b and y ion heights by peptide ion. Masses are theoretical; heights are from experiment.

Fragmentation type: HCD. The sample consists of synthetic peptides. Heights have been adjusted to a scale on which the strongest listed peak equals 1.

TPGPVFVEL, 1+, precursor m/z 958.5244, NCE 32
199.108;0.33 [b2+]
256.129;0.32 [b3+]
261.145;0.19 [y2+]
353.182;0.15 [b4+]
360.213;0.07 [y3+]
452.250;0.92 [b5+]
507.281;0.18 [y4+]
599.319;0.94 [b6+]
698.387;1.00 [b7+]
703.403;0.43 [y6+]
760.424;0.24 [y7+]
827.430;0.58 [b8+]
857.477;0.79 [y8+]

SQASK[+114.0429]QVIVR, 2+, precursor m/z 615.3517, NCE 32
175.119;0.20 [y1+]
216.098;0.63 [b2+]
274.187;0.18 [y2+]
287.135;0.18 [b3+]
374.167;0.02 [b4+]
387.271;0.25 [y3+]
428.772;0.06 [y6++]
472.288;0.09 [y7++]
486.340;0.19 [y4+]
507.806;0.13 [y8++]
571.836;0.02 [y9++]
614.398;0.39 [y5+]
616.305;0.02 [b5+]
744.363;0.02 [b6+]
843.432;0.03 [b7+]
856.536;0.21 [y6+]
943.568;0.61 [y7+]
956.516;0.03 [b8+]
1014.605;1.00 [y8+]
1055.584;0.02 [b9+]

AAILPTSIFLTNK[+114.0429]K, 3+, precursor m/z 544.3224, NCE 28
143.081;0.09 [b2+]
147.113;0.01 [y1+]
256.166;0.27 [b3+]
302.674;0.01 [y4++]
359.216;0.02 [y5++]
369.250;0.06 [b4+]
389.251;0.03 [y2+]
432.751;0.03 [y6++]
503.294;0.08 [y3+]
583.332;0.02 [y9++]
604.341;0.26 [y4+]
631.859;1.00 [y10++]
654.382;0.03 [b7+]
688.401;0.33 [y11++]
717.425;0.17 [y5+]
744.943;0.03 [y12++]
767.466;0.03 [b8+]
864.494;0.21 [y6+]
914.535;0.02 [b9+]
977.578;0.03 [y7+]
1064.610;0.08 [y8+]
1165.658;0.03 [y9+]
1262.710;0.04 [y10+]